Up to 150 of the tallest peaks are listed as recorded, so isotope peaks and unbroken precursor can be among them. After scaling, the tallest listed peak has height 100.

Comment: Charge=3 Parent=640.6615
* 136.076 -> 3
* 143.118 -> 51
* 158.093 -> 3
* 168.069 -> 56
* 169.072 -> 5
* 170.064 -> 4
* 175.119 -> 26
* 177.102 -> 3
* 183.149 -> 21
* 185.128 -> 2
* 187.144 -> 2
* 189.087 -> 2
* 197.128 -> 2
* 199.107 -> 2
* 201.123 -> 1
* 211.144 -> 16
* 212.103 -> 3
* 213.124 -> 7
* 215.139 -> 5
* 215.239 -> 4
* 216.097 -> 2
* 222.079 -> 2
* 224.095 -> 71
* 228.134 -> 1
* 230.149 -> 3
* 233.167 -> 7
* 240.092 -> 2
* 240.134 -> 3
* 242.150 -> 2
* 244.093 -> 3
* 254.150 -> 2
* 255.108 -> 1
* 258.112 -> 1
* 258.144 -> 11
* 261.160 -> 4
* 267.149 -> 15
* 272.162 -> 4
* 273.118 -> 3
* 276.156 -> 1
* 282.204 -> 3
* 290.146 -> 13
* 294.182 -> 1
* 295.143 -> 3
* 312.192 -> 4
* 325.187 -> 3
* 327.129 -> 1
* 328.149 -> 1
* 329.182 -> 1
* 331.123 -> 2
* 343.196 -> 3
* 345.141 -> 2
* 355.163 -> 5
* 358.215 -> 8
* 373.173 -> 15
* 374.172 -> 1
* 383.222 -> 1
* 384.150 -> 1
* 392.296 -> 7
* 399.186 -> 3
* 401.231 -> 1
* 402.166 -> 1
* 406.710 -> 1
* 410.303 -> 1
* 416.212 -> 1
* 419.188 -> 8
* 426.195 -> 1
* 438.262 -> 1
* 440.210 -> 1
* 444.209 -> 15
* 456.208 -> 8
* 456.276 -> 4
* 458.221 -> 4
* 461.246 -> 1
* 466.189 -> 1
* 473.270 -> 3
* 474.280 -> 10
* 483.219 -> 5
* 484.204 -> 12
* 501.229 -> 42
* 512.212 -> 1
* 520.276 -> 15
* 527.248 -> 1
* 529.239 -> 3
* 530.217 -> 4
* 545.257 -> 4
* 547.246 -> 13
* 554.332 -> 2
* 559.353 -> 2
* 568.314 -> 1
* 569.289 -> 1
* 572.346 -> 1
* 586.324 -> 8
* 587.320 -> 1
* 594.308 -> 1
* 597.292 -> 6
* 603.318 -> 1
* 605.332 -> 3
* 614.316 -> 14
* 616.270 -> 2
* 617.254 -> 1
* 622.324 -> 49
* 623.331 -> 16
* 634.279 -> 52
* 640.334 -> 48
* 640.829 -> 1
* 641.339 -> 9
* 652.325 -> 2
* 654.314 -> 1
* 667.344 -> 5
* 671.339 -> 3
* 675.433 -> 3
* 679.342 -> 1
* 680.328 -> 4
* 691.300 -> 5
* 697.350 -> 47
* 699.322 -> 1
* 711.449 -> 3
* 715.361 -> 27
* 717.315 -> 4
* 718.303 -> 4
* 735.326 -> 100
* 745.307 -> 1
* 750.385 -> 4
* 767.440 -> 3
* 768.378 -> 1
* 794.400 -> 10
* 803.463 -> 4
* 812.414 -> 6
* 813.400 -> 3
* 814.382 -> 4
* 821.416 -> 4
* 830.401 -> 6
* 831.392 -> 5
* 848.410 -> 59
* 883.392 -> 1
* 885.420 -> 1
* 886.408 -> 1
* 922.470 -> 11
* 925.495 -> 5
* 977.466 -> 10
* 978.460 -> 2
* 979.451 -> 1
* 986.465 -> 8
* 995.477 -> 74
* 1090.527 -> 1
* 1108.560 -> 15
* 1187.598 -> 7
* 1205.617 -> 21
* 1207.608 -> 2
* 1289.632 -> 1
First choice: (cam)-LSDAGITPLFLTSQEDR, leaning, 70%
Observed mass: 1918.963 Da
Identified fragments: 143.118 a1; 158.093 y1-NH3; 175.119 y1; 183.149 internal PL-CO; 187.144 internal IT-CO; 189.087 internal TS; 197.128 internal IT-H2O; 199.107 internal TP; 211.144 internal PL; 215.139 internal IT; 216.097 internal SQ; 230.149 a2; 240.134 b2-H2O; 242.150 internal AGI; 244.093 internal DAG; 254.150 internal GIT-H2O; 258.144 b2; 261.160 internal LF; 272.162 internal GIT; 273.118 y2-NH3; 290.146 y2; 294.182 internal ITP-H2O; 312.192 internal ITP; 327.129 internal SQE-H2O; 331.123 internal SDAG; 343.196 internal AGIT; 345.141 internal SQE; 355.163 b3-H2O; 373.173 b3; 416.212 a4; 419.188 y3; 426.195 b4-H2O; 444.209 b4; 483.219 b5-H2O; 501.229 b5; 529.239 y4-H2O; 530.217 y4-NH3; 547.246 y4; 572.346 internal PLFLT; 594.308 y10-H2O 2+; 614.316 b6; 616.270 y5-H2O; 617.254 y5-NH3; 634.279 y5; 697.350 b7-H2O; 715.361 b7; 717.315 y6-H2O; 718.303 y6-NH3; 735.326 y6; 794.400 b8-H2O; 812.414 b8; 830.401 y7-H2O; 848.410 y7; 925.495 b9; 977.466 y8-H2O; 995.477 y8; 1108.560 y9; 1187.598 y10-H2O; 1205.617 y10; 1289.632 y11-NH3

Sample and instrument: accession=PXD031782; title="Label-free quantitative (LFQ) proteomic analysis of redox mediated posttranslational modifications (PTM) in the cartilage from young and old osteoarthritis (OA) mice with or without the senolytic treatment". Sample organism: Mus musculus. Sample details: strain: C57BL/6; material: knee joint cartilage; health: osteoarthritis (anterior cruciate ligament transection). The sample was digested using trypsin. Acquisition was done on Q Exactive HF.